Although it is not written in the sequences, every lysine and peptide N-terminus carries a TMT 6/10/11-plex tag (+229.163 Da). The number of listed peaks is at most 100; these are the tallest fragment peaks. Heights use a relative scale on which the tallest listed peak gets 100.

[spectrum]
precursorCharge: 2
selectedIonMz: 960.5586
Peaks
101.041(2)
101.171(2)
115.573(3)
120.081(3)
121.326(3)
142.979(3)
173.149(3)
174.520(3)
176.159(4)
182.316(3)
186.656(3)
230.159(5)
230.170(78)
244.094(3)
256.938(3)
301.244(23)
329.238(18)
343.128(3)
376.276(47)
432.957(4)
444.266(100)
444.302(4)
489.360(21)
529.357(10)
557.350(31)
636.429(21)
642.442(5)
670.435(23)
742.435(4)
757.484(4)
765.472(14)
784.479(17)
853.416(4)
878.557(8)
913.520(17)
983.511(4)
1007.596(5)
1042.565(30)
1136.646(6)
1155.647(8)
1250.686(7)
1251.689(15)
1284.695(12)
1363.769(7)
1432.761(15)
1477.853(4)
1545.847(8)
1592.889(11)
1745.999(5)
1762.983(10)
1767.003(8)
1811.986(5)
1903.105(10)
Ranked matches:
  VDLLNQ[Deamidated]EIEFLK (confidence 99%)
Formula: C83[13C]8H148N16[15N]2O26
Calculated mass: 1919.1021 Da
Precursor mass error: +0.3 ppm
Intensity explained: 77%
Protein match: Keratin, type II cytoskeletal 2 epidermal (KRT2, P35908)
Taxon: Homo sapiens
Observed mass: 1919.103 Da
Identified fragments: 120.081 is immonium F, 230.170 is whole tag, 244.094 is internal-NQ[Deamidated], 301.244 is a1, 329.238 is b1, 376.276 is y1, 444.266 is b2, 489.360 is y2, 529.357 is a3, 557.350 is b3, 636.429 is y3, 642.442 is a4, 670.435 is b4, 765.472 is y4, 784.479 is b5, 878.557 is y5, 913.520 is b6, 1007.596 is y6, 1042.565 is b7, 1136.646 is y7, 1155.647 is b8, 1250.686 is y8, 1284.695 is b9, 1363.769 is y9

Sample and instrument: The analysed material came from Canis lupus familiaris. Recorded for this sample: strain: MDCK-II. Proteolysis: trypsin. Which instrument? Orbitrap Fusion Lumos.